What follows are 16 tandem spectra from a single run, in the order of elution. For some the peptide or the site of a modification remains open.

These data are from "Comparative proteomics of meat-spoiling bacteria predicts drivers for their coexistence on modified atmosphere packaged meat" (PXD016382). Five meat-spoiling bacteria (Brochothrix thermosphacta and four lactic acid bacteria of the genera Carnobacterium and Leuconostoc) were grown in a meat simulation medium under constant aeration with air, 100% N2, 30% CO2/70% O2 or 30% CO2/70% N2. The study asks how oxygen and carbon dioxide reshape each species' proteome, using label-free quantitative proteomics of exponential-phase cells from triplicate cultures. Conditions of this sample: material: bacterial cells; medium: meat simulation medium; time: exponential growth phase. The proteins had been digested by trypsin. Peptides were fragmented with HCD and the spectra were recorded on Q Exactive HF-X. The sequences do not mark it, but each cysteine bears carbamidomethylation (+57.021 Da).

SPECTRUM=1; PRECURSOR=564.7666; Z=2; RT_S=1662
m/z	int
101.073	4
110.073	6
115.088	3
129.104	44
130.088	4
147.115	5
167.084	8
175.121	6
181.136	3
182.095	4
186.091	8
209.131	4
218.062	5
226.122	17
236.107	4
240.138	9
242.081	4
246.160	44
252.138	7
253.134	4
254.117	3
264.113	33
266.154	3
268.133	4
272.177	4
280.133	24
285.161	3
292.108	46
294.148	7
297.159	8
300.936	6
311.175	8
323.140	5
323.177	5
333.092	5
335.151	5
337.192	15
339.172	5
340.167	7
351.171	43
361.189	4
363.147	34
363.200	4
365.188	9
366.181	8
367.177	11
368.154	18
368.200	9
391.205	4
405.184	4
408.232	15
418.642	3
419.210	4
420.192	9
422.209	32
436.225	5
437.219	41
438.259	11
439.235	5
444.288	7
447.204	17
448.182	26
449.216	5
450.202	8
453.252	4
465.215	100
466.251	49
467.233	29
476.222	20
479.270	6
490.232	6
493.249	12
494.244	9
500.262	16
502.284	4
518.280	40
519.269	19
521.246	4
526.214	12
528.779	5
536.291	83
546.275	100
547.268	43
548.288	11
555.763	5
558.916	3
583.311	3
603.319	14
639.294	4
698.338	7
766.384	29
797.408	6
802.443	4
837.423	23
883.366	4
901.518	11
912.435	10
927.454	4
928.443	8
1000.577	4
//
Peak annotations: 110.073 is imm H, 175.121 is y1, 246.160 is y2, 264.113 is a3, 292.108 is b3, 335.151 is a4, 361.189 is y3, 363.147 is b4, 419.210 is y7++, 490.232 is y4, 526.214 is b5, 555.763 is precursor-H2O++, 603.319 is y5, 639.294 is b6, 766.384 is y6, 837.423 is y7, 883.366 is b8
Proposed peptides:
- D(-h2o)GHAYIEDAR	85%
PTMs: dehydration on D1 | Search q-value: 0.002 | Order not shown by the fragments: D1-H3

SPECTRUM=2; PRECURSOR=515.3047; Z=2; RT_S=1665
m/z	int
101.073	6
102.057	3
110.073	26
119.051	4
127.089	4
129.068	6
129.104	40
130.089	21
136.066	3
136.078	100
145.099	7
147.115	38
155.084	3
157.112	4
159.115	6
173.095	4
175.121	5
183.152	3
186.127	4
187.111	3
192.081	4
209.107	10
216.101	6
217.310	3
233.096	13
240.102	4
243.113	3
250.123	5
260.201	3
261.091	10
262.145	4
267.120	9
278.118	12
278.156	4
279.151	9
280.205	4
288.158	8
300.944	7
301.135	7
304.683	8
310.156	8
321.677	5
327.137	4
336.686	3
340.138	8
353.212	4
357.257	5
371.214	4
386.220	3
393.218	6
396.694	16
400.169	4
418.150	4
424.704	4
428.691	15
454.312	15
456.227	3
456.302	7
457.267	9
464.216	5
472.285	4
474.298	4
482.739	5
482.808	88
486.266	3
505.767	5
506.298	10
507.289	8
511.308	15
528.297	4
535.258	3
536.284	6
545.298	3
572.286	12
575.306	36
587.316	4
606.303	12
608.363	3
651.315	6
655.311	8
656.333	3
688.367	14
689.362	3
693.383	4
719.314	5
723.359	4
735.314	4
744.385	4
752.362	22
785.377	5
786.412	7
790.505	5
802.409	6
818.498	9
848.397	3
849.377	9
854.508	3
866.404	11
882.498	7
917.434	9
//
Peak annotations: 129.104 is y1-H2O, 130.089 is y1-NH3, 147.115 is y1, 260.201 is y2, 279.151 is b5-H2O++, 288.158 is b5++, 336.686 is b6++, 357.257 is y3, 371.214 is y7-H2O++, 454.312 is y4, 482.808 is precursor-CH4SO++, 506.298 is precursor-NH3++, 511.308 is b5-CH4SO, 575.306 is b5, 608.363 is b6-CH4SO, 818.498 is b8-CH4SO, 854.508 is y8-H2O, 882.498 is b8
Proposed peptides:
- RIASM(ox)PPLK picked at isotope +1	90%
PTMs: oxidation on M5 | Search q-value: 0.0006 | Order not shown by the fragments: R1-M5

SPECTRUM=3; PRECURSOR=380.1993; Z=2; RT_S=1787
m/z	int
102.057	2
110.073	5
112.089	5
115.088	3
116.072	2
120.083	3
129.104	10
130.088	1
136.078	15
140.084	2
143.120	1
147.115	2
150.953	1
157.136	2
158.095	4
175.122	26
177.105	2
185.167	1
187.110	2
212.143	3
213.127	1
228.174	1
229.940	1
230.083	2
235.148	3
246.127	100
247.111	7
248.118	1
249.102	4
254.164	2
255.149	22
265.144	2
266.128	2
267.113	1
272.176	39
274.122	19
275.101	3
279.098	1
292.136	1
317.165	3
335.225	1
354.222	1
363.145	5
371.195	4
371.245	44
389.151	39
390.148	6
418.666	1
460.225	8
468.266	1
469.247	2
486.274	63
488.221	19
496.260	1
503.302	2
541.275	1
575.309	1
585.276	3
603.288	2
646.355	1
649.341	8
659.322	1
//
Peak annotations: 112.089 is imm R-NH3, 129.104 is a2, 158.095 is y1-NH3, 175.122 is y1, 212.143 is a3, 254.164 is y2-H2O, 255.149 is y2-NH3, 272.176 is y2, 371.195 is precursor-H2O++, 389.151 is int. GT(-h2o)M(ox)T, 460.225 is a5, 488.221 is b5, 585.276 is b6, 603.288 is y5
Proposed peptides:
- VGT(-h2o)M(ox)TPR	45%
- VGTM(ox)T(-h2o)PR	40%
These differ only in where the modification sits.

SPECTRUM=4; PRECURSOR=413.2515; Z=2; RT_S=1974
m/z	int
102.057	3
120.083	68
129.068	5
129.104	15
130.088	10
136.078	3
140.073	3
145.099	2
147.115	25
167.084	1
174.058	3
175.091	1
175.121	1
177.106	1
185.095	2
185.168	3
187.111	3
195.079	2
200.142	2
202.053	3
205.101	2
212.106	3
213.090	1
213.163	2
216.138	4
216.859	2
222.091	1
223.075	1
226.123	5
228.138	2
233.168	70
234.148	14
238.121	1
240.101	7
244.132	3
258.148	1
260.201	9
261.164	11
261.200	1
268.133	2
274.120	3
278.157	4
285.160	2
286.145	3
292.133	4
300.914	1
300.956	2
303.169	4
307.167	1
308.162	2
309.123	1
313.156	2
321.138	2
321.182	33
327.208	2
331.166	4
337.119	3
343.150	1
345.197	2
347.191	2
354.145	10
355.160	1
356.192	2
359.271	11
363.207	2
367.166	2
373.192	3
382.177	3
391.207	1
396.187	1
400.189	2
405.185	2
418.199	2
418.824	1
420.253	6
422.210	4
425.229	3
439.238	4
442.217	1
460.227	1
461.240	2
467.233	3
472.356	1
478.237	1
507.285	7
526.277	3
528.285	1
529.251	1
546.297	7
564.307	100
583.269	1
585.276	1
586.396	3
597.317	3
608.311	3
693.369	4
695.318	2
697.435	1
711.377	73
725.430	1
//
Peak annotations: 102.057 is imm E, 129.104 is y1-H2O, 130.088 is y1-NH3, 147.115 is y1, 212.106 is a2, 222.091 is b2-H2O, 223.075 is b2-NH3, 240.101 is b2, 260.201 is y2, 337.119 is b3-NH3, 354.145 is b3, 359.271 is y3, 439.238 is a4, 467.233 is b4, 472.356 is y4, 586.396 is y5, 697.435 is y6-NH3
Proposed peptides:
- (pyro)-EQNIVIK	40%

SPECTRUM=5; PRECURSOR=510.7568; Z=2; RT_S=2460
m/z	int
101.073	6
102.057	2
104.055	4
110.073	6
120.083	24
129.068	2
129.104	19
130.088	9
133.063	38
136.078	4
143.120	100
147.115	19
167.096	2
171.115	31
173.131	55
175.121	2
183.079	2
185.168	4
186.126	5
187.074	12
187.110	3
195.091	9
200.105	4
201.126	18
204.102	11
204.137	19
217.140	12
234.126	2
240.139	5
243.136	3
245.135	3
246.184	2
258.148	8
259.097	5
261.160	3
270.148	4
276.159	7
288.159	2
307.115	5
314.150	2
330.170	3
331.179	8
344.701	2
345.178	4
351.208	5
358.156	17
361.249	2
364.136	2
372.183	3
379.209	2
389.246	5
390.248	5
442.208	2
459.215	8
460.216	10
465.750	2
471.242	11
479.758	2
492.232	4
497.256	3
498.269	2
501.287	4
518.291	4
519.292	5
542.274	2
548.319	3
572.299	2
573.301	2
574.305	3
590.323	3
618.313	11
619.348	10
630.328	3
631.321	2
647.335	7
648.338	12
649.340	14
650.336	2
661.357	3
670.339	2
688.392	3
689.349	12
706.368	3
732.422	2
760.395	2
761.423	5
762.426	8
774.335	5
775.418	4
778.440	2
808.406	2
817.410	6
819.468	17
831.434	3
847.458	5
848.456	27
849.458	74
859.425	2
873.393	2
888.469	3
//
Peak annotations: 101.073 is imm Q, 110.073 is imm H, 120.083 is imm F, 133.063 is y1, 136.078 is imm Y, 167.096 is a2, 187.074 is y2-NH3, 195.091 is b2, 204.102 is y2, 314.150 is y3-H2O, 345.178 is b6++, 358.156 is b3, 471.242 is b4, 618.313 is b5, 661.357 is a6, 689.349 is b6, 817.410 is b7
Proposed peptides:
- GHYLFAQAN	99%
PTMs: none | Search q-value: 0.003 | Peptide ends: one end was not made by the enzyme | Order not shown by the fragments: G1-H2

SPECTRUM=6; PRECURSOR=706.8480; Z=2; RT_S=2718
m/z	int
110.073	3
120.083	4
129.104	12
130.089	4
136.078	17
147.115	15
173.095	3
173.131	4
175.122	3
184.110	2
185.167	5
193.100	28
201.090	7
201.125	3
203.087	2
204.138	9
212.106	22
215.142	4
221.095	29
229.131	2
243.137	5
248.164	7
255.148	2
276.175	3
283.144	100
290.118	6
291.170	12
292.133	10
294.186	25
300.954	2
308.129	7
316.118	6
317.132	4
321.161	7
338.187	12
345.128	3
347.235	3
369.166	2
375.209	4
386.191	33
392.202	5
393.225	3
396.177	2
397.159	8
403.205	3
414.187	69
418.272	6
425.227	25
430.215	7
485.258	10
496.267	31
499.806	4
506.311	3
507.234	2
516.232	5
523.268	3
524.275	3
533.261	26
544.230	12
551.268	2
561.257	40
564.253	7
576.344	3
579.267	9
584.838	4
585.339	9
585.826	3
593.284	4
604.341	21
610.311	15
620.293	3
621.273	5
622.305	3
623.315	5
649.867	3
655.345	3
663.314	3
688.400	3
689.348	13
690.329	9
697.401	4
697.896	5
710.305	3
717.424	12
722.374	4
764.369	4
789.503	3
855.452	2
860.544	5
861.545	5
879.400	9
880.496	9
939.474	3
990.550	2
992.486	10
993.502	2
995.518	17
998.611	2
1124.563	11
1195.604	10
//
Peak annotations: 129.104 is y1-H2O, 130.089 is y1-NH3, 136.078 is imm Y, 147.115 is y1, 193.100 is a2, 203.087 is b2-H2O, 221.095 is b2, 290.118 is b3-H2O, 308.129 is b3, 392.202 is y3, 403.205 is b4-H2O, 507.234 is y4, 564.253 is y5, 764.369 is y7, 879.400 is y8, 992.486 is y9
Proposed peptides:
- YGSIIDTVGN(deam)NMK	95%
PTMs: deamidation on N10 | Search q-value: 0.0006 | Order not shown by the fragments: Y1-G2, T7-V8, N11-M12

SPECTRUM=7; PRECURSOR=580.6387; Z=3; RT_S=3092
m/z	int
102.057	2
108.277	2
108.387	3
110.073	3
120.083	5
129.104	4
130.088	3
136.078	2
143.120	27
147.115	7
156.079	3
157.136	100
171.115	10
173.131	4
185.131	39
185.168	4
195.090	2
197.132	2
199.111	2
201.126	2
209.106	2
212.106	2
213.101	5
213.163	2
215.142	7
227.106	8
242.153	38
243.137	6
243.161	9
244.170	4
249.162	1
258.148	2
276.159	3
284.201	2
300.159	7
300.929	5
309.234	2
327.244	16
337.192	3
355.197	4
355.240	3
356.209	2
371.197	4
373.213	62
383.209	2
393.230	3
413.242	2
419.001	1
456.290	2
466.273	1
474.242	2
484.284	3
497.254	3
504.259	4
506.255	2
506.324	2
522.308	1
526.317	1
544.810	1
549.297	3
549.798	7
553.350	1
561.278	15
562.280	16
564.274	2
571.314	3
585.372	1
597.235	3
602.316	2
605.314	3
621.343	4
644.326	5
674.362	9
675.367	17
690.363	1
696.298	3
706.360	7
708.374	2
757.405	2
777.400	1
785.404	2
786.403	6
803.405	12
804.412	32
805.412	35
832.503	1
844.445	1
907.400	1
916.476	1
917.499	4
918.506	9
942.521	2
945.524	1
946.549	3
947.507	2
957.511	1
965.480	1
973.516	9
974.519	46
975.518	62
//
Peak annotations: 110.073 is imm H, 120.083 is imm F, 156.079 is y1, 195.090 is b2, 213.101 is y2, 383.209 is y4, 393.230 is b4, 497.254 is y5, 621.343 is b6, 644.326 is y6, 690.363 is b7-H2O, 708.374 is b7, 757.405 is y7, 777.400 is b8-H2O, 844.445 is y8, 965.480 is b10-H2O
Proposed peptides:
- HGVVLDSSTSIFNGIGH	90%
PTMs: none | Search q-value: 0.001 | Peptide ends: one end was not made by the enzyme | Order not shown by the fragments: H1-G2, L5-D6, S8-T9, G14-I15

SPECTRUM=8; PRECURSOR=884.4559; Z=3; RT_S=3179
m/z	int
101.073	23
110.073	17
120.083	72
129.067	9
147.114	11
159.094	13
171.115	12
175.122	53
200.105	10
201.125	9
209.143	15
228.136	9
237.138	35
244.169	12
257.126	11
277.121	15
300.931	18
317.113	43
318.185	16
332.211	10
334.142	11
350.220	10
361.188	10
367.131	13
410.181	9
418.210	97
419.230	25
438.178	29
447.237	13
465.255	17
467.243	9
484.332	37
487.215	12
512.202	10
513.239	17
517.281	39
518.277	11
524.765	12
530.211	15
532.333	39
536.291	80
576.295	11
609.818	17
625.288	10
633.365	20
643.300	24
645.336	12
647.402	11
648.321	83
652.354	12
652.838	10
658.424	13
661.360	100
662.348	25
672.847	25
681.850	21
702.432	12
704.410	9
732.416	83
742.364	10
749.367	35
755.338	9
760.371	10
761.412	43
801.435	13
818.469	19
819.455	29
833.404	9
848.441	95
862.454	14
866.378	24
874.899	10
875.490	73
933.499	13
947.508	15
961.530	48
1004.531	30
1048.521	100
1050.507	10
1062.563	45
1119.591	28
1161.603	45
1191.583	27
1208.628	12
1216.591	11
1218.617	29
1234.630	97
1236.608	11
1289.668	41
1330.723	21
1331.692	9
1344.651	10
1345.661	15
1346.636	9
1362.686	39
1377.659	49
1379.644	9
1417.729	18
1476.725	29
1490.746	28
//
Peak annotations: 101.073 is imm Q, 110.073 is imm H, 129.067 is int. GA, 171.115 is int. IG, 175.122 is y1, 200.105 is int. AQ, 201.125 is int. LS, 209.143 is a2, 237.138 is b2, 257.126 is int. GAQ, 317.113 is int. SGGD, 332.211 is b3-H2O, 350.220 is b3, 361.188 is y3, 418.210 is y4, 447.237 is b4-H2O, 465.255 is b4, 467.243 is b10++, 513.239 is int. PVSGGD, 517.281 is y5, 518.277 is b5-H2O, 524.765 is b11++, 536.291 is b5, 609.818 is b13++, 645.336 is b14++, 648.321 is y6, 672.847 is y13-H2O++, 681.850 is y13++, 732.416 is b7, 761.412 is y7, 801.435 is b8-H2O, 819.455 is b8, 848.441 is y8, 933.499 is b10, 961.530 is y9, 1048.521 is b11, 1062.563 is y10, 1119.591 is y11, 1161.603 is b12, 1218.617 is b13, 1234.630 is y12, 1289.668 is b14, 1345.661 is y13-NH3, 1362.686 is y13, 1417.729 is b15, 1490.746 is y15
Proposed peptides:
- HVLDAPVSGGDIGAQN(deam)GTLSIMVGGER	98%
PTMs: deamidation on N16 | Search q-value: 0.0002 | Order not shown by the fragments: H1-V2, P6-V7, G25-E26

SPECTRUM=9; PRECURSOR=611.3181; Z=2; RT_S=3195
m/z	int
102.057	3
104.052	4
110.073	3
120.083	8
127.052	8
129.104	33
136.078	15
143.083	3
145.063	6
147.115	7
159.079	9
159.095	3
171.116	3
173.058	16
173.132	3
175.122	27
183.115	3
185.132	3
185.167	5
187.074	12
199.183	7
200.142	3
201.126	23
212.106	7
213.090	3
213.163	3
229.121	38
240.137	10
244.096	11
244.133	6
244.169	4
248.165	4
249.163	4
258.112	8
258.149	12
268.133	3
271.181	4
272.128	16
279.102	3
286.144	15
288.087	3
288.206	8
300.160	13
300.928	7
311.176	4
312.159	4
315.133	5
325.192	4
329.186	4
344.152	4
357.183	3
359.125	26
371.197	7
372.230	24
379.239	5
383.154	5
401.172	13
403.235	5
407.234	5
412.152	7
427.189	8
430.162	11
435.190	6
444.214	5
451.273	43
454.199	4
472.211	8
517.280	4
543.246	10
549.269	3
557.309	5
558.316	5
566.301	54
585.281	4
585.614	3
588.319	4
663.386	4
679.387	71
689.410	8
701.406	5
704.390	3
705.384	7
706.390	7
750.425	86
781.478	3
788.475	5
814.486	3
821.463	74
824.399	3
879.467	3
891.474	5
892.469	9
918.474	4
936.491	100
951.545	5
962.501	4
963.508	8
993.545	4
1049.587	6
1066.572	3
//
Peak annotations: 136.078 is imm Y, 143.083 is int. AA, 145.063 is a2, 159.079 is int. DA-CO, 173.058 is b2, 175.122 is y1, 185.132 is int. AI, 187.074 is int. DA, 201.126 is int. DI-CO, 229.121 is int. DI, 258.112 is int. DAA, 258.149 is a3, 268.133 is b3-H2O, 271.181 is y2-NH3, 279.102 is int. DY, 286.144 is b3, 288.206 is y2, 300.160 is int. IDA, 344.152 is int. DID, 371.197 is int. IDAA, 401.172 is b4, 444.214 is a5, 451.273 is y3, 454.199 is b5-H2O, 472.211 is b5, 543.246 is b6, 549.269 is y4-NH3, 566.301 is y4, 679.387 is y5, 750.425 is y6, 821.463 is y7, 918.474 is y8-H2O, 936.491 is y8
Proposed peptides:
- GDIDAAIDYLR	99%
PTMs: none | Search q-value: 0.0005 | Peptide ends: one end was not made by the enzyme | Order not shown by the fragments: G1-D2

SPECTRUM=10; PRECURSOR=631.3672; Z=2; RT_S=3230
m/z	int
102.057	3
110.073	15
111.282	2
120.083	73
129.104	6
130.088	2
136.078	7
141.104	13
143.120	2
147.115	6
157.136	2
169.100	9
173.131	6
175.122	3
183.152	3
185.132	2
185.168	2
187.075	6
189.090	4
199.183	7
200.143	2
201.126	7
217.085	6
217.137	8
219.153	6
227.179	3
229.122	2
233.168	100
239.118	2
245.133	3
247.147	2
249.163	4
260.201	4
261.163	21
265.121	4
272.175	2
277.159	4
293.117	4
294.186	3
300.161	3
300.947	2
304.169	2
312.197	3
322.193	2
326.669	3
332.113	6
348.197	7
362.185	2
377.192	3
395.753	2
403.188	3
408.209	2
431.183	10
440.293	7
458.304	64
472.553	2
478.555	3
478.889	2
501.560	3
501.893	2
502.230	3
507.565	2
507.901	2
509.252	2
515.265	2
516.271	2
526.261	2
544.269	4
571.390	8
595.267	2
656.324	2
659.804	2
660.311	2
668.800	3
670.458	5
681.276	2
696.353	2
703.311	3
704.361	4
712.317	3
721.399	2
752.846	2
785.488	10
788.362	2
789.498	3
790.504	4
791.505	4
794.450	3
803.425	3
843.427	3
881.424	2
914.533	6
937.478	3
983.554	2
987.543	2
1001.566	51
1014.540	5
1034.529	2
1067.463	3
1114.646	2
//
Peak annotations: -
Proposed peptides: unknown

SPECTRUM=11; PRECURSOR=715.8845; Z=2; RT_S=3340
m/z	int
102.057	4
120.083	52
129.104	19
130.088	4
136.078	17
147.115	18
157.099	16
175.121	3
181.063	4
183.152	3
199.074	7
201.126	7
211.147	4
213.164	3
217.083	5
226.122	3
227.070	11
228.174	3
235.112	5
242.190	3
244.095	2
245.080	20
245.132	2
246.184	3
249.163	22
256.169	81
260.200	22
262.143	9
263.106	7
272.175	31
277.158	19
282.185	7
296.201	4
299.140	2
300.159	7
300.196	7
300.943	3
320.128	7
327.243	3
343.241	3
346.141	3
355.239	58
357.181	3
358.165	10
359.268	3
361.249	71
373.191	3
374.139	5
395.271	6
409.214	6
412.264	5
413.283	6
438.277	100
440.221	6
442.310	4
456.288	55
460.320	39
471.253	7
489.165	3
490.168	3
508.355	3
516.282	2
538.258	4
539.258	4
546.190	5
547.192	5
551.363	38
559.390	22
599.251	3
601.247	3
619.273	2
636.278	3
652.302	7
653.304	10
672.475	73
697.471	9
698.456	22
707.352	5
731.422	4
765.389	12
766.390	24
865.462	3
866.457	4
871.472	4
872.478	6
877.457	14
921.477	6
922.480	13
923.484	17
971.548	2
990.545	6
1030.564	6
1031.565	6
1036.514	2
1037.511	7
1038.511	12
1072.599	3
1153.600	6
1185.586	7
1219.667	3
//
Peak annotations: 129.104 is y1-H2O, 130.088 is y1-NH3, 136.078 is imm Y, 147.115 is y1, 249.163 is a2, 262.143 is y2, 277.158 is b2, 440.221 is b3, 707.352 is y6, 877.457 is y8, 921.477 is b8-NH3, 922.480 is b8-NH3 iso1, 990.545 is y9, 1153.600 is y10
Proposed peptides:
- IYYLGITNVMDK picked at isotope +1	75%

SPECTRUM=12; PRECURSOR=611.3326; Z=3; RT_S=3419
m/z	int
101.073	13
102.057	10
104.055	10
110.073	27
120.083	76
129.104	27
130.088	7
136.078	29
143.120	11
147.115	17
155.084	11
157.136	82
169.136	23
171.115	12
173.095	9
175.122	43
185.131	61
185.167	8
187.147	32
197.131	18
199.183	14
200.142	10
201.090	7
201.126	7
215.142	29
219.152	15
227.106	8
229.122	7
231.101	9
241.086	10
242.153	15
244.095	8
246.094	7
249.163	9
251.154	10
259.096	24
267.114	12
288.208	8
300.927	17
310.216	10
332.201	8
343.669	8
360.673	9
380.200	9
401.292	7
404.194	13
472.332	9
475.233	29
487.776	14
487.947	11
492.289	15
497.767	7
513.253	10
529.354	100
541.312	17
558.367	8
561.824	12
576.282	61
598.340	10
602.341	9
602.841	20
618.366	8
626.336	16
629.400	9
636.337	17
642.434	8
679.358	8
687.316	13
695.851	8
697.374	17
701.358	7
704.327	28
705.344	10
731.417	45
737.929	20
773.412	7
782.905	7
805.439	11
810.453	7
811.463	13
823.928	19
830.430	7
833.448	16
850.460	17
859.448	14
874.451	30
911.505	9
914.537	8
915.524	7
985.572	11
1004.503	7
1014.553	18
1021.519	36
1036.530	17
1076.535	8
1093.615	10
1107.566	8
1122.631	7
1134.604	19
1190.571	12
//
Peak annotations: 101.073 is imm Q, 102.057 is imm E, 110.073 is imm H, 120.083 is imm F, 157.136 is a2, 175.122 is y1, 185.131 is b2, 332.201 is b3, 343.669 is y6-H2O++, 380.200 is int. EHL, 404.194 is y3, 475.233 is y4, 513.253 is int. FVEH, 576.282 is y5, 636.337 is y11++, 679.358 is b6-H2O, 687.316 is y6-NH3, 697.374 is b6, 810.453 is b7, 811.463 is b7 iso1, 823.928 is y14++, 859.448 is y15++, 874.451 is y8, 1004.503 is y9-NH3, 1014.553 is b9, 1021.519 is y9, 1134.604 is y10
Proposed peptides:
- LAFVEHLFGLQTANDR picked at isotope +1	99%
PTMs: none | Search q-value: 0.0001 | Order not shown by the fragments: V4-E5, L10-Q11, N14-D15

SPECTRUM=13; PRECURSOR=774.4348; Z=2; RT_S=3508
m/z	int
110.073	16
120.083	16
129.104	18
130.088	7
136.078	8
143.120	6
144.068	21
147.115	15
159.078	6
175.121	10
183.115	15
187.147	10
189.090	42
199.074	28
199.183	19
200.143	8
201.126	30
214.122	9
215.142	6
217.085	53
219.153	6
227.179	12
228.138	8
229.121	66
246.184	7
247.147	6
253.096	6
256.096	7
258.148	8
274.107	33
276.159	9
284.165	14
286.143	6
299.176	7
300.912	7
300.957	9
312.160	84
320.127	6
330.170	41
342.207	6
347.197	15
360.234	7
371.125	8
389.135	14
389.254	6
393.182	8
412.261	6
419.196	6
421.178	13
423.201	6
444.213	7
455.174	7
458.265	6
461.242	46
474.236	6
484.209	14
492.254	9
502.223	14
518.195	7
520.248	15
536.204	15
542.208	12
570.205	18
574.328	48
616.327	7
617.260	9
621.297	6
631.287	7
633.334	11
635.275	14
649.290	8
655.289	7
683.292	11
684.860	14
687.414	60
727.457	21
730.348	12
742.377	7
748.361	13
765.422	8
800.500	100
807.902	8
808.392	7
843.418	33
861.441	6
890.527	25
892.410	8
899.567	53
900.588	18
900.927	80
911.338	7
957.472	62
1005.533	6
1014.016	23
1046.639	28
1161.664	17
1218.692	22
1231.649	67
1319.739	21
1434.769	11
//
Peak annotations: 120.083 is imm F, 129.104 is y1-H2O, 130.088 is y1-NH3, 147.115 is y1, 159.078 is int. TG, 189.090 is int. DT-CO, 199.074 is int. DT-H2O, 199.183 is int. II-CO, 200.143 is int. IN-CO, 201.126 is a2, 217.085 is int. DT, 219.153 is int. FV-CO, 227.179 is int. II, 228.138 is int. IN, 229.121 is b2, 247.147 is int. FV, 256.096 is int. DTG-H2O, 258.148 is y2-H2O, 274.107 is int. DTG, 276.159 is y2, 299.176 is int. INA, 312.160 is b3-H2O, 320.127 is int. GDF, 330.170 is b3, 347.197 is y3, 360.234 is int. FVI, 389.135 is int. DTGD, 412.261 is int. IINA, 419.196 is int. GDFV, 421.178 is int. TGDF, 444.213 is y4-NH3, 461.242 is y4, 484.209 is b5-H2O, 502.223 is b5, 574.328 is y5, 621.297 is a6, 631.287 is b6-H2O, 649.290 is b6, 687.414 is y6, 730.348 is b7-H2O, 748.361 is b7, 765.422 is precursor-H2O++, 800.500 is y7, 861.441 is b8, 899.567 is y8, 1046.639 is y9, 1161.664 is y10, 1218.692 is y11, 1319.739 is y12, 1434.769 is y13
Proposed peptides:
- IDTGDFVIIINAEK	99%
PTMs: none | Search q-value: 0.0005 | Peptide ends: one end was not made by the enzyme | Order not shown by the fragments: none

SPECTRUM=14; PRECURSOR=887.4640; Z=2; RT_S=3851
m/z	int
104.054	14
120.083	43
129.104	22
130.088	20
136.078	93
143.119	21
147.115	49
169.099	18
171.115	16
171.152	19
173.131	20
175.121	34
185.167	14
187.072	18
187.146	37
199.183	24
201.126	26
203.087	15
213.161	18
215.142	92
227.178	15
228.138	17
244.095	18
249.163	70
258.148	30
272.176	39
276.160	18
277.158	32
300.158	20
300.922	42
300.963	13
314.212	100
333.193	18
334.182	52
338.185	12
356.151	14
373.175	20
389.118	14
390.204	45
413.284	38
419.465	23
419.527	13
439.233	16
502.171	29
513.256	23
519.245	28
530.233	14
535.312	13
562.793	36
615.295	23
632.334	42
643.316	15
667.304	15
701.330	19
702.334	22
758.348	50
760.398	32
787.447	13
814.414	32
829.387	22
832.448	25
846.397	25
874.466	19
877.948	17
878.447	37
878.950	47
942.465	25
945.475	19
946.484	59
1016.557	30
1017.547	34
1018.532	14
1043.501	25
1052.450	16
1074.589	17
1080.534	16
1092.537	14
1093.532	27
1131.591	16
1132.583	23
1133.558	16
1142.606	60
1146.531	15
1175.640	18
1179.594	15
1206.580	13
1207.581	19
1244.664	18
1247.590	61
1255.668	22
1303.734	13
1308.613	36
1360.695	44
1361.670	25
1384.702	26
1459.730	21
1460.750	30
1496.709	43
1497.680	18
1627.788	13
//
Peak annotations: 104.054 is imm M, 129.104 is y1-H2O, 130.088 is y1-NH3, 147.115 is y1, 258.148 is y2-H2O, 276.160 is y2, 300.158 is int. LDA, 314.212 is int. LTV, 373.175 is y3-NH3, 390.204 is y3, 519.245 is y4, 530.233 is b5, 615.295 is y5-NH3, 632.334 is y5, 643.316 is b6, 758.348 is b7, 829.387 is b8, 832.448 is y7, 878.447 is precursor-H2O++, 878.950 is precursor-NH3++, 942.465 is b9, 1016.557 is y9, 1043.501 is b10, 1131.591 is y10, 1142.606 is b11, 1244.664 is y11, 1255.668 is b12, 1384.702 is b13, 1627.788 is b15
Proposed peptides:
- M(ox)GTE(-h2o)LLDALTVLENEK	45%
- M(ox)GT(-h2o)ELLDALTVLENEK	40%
These differ only in where the modification sits.

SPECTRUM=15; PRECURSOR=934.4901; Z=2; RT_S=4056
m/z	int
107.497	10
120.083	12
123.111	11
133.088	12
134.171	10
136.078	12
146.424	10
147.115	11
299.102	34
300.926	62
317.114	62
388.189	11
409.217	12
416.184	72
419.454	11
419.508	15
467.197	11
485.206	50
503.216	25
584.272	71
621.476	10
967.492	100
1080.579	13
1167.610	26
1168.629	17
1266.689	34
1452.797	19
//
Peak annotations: 120.083 is imm F, 147.115 is y1, 299.102 is b3-H2O, 317.114 is b3, 388.189 is a4, 409.217 is y3, 416.184 is b4, 485.206 is b5-H2O, 503.216 is b5, 584.272 is b6-H2O, 967.492 is y8, 1080.579 is y9, 1167.610 is y10, 1266.689 is y11, 1452.797 is y13
Proposed peptides:
- (carb)-GTDVSVVSIPSFNLFDK	90%
PTMs: carbamylation on the N-terminus | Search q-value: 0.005 | Order not shown by the fragments: G1-D3, P10-L14, F15-D16

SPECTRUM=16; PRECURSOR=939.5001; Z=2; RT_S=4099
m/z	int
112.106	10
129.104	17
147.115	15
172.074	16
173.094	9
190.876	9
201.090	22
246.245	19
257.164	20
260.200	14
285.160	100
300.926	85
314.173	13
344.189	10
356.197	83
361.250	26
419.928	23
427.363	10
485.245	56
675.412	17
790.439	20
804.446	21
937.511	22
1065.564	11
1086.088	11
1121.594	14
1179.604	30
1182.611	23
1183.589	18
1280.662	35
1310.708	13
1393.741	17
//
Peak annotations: 129.104 is y1-H2O, 147.115 is y1, 172.074 is b2, 173.094 is int. AE-CO, 201.090 is int. AE, 257.164 is a3, 260.200 is y2, 285.160 is b3, 314.173 is int. LAE, 356.197 is b4, 361.250 is y3, 485.245 is b5, 675.412 is y6, 790.439 is y7, 937.511 is y8, 1065.564 is y9, 1179.604 is y10, 1280.662 is y11, 1393.741 is y12
Proposed peptides:
- (carb)-GALAELTNQFDSNLTIK	90%
PTMs: carbamylation on the N-terminus | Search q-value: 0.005 | Order not shown by the fragments: G1-A2, S12-L14